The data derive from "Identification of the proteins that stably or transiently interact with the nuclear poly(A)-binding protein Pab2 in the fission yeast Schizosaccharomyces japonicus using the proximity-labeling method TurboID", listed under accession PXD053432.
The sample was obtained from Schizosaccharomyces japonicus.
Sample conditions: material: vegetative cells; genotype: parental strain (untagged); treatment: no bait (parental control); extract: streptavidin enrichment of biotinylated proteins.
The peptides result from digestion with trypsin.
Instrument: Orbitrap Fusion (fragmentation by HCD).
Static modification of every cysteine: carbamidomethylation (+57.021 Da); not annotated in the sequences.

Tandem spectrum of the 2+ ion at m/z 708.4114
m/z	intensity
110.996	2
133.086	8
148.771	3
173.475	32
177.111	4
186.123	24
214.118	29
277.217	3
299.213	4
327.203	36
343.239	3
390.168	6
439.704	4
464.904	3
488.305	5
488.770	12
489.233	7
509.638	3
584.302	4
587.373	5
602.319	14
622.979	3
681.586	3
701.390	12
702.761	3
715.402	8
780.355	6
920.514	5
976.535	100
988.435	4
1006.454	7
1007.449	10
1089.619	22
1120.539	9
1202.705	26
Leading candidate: NVLLPYEVLVEK (90%)
Calculated mass: 1414.8072 Da; Precursor error: +0.8 ppm; Matched intensity: 69%; Bond coverage: 5 of 11; From protein: Curved DNA-binding protein Cdb4 (cdb4, B6JVH1); Location: 304-315; Species: Schizosaccharomyces japonicus; Neutral mass: 1414.808 Da
What each peak is:
| m/z | ion |
|---|---|
| 186.123 | a2 |
| 214.118 | b2 |
| 327.203 | b3 |
| 390.168 | int. PYE |
| 488.305 | y4 |
| 488.770 | y8++ |
| 489.233 | int. PYEV |
| 587.373 | y5 |
| 602.319 | int. PYEVL |
| 701.390 | int. PYEVLV |
| 976.535 | y8 |
| 1089.619 | y9 |
| 1202.705 | y10 |